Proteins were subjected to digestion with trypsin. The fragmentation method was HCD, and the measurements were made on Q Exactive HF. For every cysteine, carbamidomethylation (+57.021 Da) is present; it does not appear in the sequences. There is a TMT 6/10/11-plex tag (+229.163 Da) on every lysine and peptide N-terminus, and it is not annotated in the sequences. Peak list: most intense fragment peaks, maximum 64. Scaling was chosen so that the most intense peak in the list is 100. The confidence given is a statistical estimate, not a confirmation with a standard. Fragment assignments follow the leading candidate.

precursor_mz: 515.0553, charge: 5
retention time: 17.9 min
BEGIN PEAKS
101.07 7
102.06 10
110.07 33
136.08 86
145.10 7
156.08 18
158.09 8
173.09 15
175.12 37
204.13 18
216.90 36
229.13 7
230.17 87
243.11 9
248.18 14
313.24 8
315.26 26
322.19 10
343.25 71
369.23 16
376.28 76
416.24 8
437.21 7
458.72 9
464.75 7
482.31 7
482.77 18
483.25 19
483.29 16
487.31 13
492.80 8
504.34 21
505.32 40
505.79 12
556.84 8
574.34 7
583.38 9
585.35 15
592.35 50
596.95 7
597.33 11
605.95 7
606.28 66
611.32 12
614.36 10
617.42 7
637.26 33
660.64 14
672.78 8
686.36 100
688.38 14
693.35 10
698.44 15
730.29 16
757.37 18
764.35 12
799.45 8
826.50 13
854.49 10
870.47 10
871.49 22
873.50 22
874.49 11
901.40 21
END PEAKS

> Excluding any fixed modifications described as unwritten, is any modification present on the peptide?
No modification to report.

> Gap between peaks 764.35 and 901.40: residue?
With a residue mass of 137.06, histidine (H) matches the gap of 137.05.

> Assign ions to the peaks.
102.06 [Imm-E] | 110.07 [Imm-H] | 136.08 [Imm-Y] | 230.17 [tag ion] | 376.28 [y1] | 416.24 [b2] | 487.31 [y2-H2O] | 505.32 [y2] | 556.84 [y5 2+] | 574.34 [y3-H2O] | 592.35 [y3] | 606.28 [b12 3+] | 614.36 [y6 2+] | 637.26 [b9 2+] | 660.64 [b13 3+] | 672.78 [b10 2+] | 730.29 [b11 2+] | 764.35 [b5] | 901.40 [b6]

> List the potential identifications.
GETSCHPCDADKYSEK
Probability correct: 0.99
Not ruled out: none in contention

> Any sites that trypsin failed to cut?
Total missed: 1 (after K12).